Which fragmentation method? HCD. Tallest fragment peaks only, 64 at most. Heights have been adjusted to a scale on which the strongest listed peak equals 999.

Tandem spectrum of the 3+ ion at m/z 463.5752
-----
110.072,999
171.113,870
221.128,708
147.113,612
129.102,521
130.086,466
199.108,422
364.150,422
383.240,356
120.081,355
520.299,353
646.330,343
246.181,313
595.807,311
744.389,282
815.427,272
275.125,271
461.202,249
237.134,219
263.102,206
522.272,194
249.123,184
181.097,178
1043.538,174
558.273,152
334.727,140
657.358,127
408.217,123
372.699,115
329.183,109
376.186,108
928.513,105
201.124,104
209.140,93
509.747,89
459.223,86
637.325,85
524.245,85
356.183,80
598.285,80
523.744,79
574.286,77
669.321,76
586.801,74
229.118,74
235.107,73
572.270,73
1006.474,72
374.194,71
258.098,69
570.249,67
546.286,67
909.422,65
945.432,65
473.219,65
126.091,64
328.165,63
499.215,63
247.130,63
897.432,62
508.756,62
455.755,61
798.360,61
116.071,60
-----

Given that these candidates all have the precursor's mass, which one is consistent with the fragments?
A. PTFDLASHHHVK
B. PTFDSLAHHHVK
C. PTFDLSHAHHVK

Candidate A, PTFDLASHHHVK. Matched b and y ion counts: 20 for A, 15 for B and 16 for C.

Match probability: 0.99
Fragment matches:
immonium H 110.072
immonium F 120.081
y(1)-H2O+ 129.102
y(1)-NH3+ 130.086
y(1)+ 147.113
a(2)+ 171.113
b(2)-H2O+ 181.097
b(2)+ 199.108
int DL-CO 201.124
int HV-CO 209.140
int TF-CO 221.128
int DL 229.118
int FD-CO 235.107
int HV 237.134
y(2)+ 246.181
int HH-CO 247.130
int TF 249.123
int FD 263.102
int HH 275.125
b(3)-H2O+ 328.165
y(5)++ 329.183
int TFD 364.150
y(6)++ 372.699
int HHV 374.194
int FDL 376.186
y(3)+ 383.240
y(7)++ 408.217
y(8)-H2O++ 455.755
b(4)+ 461.202
int SHHH 499.215
y(4)+ 520.299
y(9)++ 522.272
b(10)++ 572.270
b(5)+ 574.286
y(10)-H2O++ 586.801
y(10)++ 595.807
y(11)-H2O++ 637.325
y(11)++ 646.330
y(5)+ 657.358
y(6)+ 744.389
y(7)+ 815.427
y(8)+ 928.513
b(9)+ 1006.474
y(9)+ 1043.538